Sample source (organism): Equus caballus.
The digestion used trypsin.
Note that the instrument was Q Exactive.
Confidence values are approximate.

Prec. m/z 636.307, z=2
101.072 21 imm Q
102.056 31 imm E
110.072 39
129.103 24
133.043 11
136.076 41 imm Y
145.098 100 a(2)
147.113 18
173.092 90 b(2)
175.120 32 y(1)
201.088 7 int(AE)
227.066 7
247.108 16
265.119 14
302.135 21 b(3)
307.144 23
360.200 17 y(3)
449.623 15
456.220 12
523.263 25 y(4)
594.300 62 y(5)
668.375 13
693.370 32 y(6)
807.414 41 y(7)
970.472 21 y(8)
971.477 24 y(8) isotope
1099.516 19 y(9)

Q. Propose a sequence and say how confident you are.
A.
1. TAEYNVAYGQR: 99%

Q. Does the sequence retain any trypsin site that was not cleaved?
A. Missed cleavages: none.

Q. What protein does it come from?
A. Collagen alpha-1(VI) chain (COL6A1, A0A3Q2KM06), residues 990 to 1000.